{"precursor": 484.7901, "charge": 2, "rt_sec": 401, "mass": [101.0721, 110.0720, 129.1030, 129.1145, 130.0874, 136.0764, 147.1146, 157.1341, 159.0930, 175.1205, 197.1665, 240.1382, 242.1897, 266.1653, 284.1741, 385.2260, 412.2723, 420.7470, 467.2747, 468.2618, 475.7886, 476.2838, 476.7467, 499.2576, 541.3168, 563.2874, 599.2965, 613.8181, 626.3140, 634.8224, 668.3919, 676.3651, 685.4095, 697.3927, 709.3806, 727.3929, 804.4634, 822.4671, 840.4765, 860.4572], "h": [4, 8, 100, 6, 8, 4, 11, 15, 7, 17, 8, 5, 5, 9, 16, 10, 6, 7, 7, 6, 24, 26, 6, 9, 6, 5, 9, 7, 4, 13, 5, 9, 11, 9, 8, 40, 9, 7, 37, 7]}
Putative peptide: KLWEKHK
How sure: 99%
Formula: C46H73N13O10
Monoisotopic mass: 967.5603 Da
Error: +5.5 ppm
Matched intensity: 68%
Source protein: Uncharacterized protein (DEACI_1604, A0A8S0WXG5)
Protein's organism: Acididesulfobacillus acetoxydans
Observed mass: 967.566 Da
Peak annotations:
- 147.1146: y1
- 284.1741: y2
- 412.2723: y3
- 541.3168: y4
- 727.3929: y5
- 840.4765: y6
- 420.7470: y6^2
- 242.1897: b2
- 685.4095: b5
- 822.4671: b6
- 129.1030: y1-H2O
- 130.0874: y1-NH3
- 266.1653: y2-H2O
- 709.3806: y5-H2O
- 668.3919: b5-NH3
- 804.4634: b6-H2O
- 475.7886: precursor-H2O^2
- 476.2838: precursor-NH3^2
- 110.0720: immonium H
- 159.0930: immonium W

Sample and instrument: The sample under study is from Acididesulfobacillus acetoxydans. Proteins were proteolysed with trypsin. Tandem mass spectra were obtained on Orbitrap Exploris 480 by means of HCD fragmentation.